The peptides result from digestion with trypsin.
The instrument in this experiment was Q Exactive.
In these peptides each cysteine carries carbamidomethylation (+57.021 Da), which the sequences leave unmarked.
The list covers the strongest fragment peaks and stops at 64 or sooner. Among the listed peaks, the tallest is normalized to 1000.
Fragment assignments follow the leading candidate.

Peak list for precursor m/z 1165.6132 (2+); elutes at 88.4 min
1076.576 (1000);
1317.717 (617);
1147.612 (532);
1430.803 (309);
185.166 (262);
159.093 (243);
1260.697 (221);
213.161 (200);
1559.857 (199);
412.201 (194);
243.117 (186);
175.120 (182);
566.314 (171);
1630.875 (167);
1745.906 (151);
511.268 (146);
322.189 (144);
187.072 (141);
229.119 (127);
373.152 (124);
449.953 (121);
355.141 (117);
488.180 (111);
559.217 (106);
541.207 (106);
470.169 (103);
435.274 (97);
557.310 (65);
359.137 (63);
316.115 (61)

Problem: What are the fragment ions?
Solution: [(175.120, "y1"), (322.189, "y2"), (435.274, "y3"), (566.314, "y4"), (1076.576, "y8"), (1147.612, "y9"), (1260.697, "y10"), (1317.717, "y11"), (1430.803, "y12"), (1559.857, "y13"), (1630.875, "y14"), (1745.906, "y15"), (213.161, "b2"), (185.166, "a2"), (187.072, "int(EG)"), (229.119, "int(VE)"), (316.115, "int(DAE)"), (355.141, "int(EGW-H2O)"), (359.137, "int(GWD)"), (373.152, "int(EGW)"), (412.201, "int(PWQ)"), (488.180, "int(EGWD)"), (511.268, "int(PWQV)"), (159.093, "immonium W")]

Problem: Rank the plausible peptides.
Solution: IVEGWDAELGLAPWQVMIFR (99%)

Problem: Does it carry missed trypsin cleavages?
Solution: Zero.

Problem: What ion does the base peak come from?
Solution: What appears at m/z 1076.576 is y8, namely the last 8 residues (PWQVMIFR), charge 1+.

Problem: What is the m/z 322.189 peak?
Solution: The m/z 322.189 peak is y2, meaning the last 2 residues (FR), charge 1+.

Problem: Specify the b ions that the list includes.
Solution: b2.